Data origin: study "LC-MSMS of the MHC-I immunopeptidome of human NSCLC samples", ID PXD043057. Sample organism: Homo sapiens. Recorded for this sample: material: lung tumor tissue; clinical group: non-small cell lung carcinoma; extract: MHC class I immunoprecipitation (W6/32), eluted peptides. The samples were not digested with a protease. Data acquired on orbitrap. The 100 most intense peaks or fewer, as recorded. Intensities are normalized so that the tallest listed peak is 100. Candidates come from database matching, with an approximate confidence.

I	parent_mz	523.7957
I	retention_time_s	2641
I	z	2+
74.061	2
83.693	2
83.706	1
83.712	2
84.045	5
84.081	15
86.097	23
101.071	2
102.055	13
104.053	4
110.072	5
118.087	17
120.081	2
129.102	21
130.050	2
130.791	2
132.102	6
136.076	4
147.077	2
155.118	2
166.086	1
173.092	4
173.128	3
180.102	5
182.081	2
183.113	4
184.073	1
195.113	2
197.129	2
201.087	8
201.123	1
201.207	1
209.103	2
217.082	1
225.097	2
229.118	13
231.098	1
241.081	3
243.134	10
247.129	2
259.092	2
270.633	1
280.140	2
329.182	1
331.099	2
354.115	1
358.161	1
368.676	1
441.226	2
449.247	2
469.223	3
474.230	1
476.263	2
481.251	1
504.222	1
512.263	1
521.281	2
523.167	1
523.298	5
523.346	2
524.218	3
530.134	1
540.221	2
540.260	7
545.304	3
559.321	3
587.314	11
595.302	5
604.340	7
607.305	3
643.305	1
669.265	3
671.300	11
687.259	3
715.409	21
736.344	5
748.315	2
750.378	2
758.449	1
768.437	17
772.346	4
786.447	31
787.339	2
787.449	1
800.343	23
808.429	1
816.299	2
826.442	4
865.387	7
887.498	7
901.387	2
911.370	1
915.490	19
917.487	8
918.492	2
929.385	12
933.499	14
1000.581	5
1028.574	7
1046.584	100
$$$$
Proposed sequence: TRESLKAEL (almost certain)
Chemical formula: C44H79N13O16; Mass error: +0.1 ppm; Explained intensity: 48%; Bonds covered: 5 of 8; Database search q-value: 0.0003; Protein: Structural maintenance of chromosomes protein 3 (SMC3, Q9UQE7); Position in protein: 773-781; Taxon: Homo sapiens; Precursor neutral mass: 1045.577 Da
Peak annotations: 74.061 = a1, 84.045 = imm. E-H2O, 84.081 = imm. K-NH3, 86.097 = imm. L/I, 102.055 = imm. E, 132.102 = y1, 243.134 = y2-H2O, 329.182 = internal KAE, 449.247 = b8-H2O++, 474.230 = b4, 559.321 = a5, 587.314 = b5, 715.409 = b6, 758.449 = a7, 768.437 = b7-H2O, 786.447 = b7, 787.449 = b7 iso1, 887.498 = a8, 915.490 = b8, 1046.584 = p